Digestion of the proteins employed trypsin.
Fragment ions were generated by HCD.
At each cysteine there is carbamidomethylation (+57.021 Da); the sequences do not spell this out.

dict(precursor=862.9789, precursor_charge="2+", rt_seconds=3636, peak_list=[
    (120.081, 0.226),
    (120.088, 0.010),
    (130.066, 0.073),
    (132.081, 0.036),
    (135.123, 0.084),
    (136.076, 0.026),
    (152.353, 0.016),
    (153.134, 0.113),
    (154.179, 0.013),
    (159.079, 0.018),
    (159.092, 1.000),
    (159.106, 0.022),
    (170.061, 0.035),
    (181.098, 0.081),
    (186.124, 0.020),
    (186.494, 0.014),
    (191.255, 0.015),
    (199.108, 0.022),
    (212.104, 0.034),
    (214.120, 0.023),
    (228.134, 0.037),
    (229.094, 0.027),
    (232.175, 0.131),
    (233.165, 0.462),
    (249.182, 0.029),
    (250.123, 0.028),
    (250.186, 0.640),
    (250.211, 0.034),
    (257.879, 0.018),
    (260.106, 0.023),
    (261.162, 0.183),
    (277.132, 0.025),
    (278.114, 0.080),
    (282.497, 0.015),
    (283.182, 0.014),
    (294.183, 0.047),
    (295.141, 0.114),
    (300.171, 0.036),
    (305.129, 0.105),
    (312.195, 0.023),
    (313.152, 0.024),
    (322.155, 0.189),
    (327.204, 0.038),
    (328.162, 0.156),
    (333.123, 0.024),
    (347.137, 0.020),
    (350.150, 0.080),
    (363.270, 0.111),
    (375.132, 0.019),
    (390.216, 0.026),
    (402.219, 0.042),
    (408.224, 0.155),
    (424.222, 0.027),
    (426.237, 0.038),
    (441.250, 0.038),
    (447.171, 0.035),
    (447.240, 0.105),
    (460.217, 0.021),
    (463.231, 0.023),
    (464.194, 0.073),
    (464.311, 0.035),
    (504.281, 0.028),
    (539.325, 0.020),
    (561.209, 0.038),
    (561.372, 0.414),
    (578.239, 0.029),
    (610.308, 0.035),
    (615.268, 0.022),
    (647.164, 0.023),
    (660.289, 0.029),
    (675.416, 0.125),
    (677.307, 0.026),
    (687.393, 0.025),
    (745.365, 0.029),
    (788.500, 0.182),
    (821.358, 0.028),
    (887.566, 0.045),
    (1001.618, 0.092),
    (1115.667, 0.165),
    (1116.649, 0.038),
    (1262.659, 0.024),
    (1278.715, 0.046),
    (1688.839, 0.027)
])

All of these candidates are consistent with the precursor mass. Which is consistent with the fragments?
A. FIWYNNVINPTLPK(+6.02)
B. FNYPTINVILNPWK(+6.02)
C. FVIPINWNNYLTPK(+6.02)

Candidate A: FIWYNNVINPTLPK(+6.02). Matching b and y ions: 14 for A, 1 for B and 3 for C.

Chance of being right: 99%
Annotated peaks:
m/z 153.134: y1
m/z 250.186: y2
m/z 363.270: y3
m/z 464.311: y4
m/z 561.372: y5
m/z 675.416: y6
m/z 788.500: y7
m/z 887.566: y8
m/z 1001.618: y9
m/z 1115.667: y10
m/z 1278.715: y11
m/z 261.162: b2
m/z 447.240: b3
m/z 610.308: b4
m/z 135.123: y1-18
m/z 232.175: y2-18
m/z 821.358: b6-17
m/z 233.165: a2
m/z 181.098: PT-18 internal
m/z 186.124: NV-28 internal
m/z 199.108: PT internal
m/z 212.104: NP internal
m/z 214.120: NV internal
m/z 228.134: IN internal
m/z 229.094: NN internal
m/z 278.114: YN internal
m/z 294.183: PTL-18 internal
m/z 295.141: NPT-18 internal
m/z 300.171: IW internal
m/z 312.195: PTL internal
m/z 313.152: NPT internal
m/z 322.155: WY-28 internal
m/z 327.204: NVI internal
m/z 328.162: NNV internal
m/z 350.150: WY internal
m/z 426.237: INPT internal
m/z 441.250: NNVI internal
m/z 464.194: WYN internal
m/z 578.239: WYNN internal
m/z 120.081: immonium F
m/z 136.076: immonium Y
m/z 159.092: immonium W